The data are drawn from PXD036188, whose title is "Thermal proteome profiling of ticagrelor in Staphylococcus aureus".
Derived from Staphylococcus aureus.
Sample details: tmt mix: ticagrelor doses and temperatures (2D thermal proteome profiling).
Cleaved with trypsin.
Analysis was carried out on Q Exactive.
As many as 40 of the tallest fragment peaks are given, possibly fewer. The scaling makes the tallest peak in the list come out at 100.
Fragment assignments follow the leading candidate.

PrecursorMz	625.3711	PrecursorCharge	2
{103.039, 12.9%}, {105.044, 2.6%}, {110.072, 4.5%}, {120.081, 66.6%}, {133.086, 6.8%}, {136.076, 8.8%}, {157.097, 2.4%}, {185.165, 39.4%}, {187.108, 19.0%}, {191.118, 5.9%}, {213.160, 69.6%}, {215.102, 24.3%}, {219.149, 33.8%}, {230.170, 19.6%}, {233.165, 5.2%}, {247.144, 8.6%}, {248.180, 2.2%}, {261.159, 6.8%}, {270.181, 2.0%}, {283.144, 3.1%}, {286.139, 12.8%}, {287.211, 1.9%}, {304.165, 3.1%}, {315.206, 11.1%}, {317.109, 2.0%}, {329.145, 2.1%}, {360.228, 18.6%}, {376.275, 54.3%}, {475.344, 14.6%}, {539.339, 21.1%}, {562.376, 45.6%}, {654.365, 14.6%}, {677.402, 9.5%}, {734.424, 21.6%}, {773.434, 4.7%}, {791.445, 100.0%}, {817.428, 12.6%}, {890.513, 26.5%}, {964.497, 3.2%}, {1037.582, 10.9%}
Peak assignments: 120.081 F immonium, 157.097 internal VG, 185.165 a2+, 187.108 internal SV, 213.160 b2+, 219.149 internal FV-CO, 230.170 cleaved tag, 233.165 internal LF-CO, 247.144 internal FV, 261.159 internal LF, 304.165 internal FVG, 317.109 internal GGDS, 329.145 internal VGGD, 360.228 b3+, 376.275 y1+, 475.344 y2+, 562.376 y3+, 677.402 y4+, 734.424 y5+, 773.434 y6-H2O+, 791.445 y6+, 890.513 y7+, 1037.582 y8+
Rank 1: VLFVGGDSVK(tmt) [99%]
Modifications: a TMT 6/10/11-plex tag on K10; Monoisotopic mass: 1248.7281 Da; Intensity explained: 80%; Bonds covered: 8 of 9; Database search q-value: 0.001; Species: Staphylococcus aureus; Precursor neutral mass: 1248.728 Da; Order taken from the database: V1-L2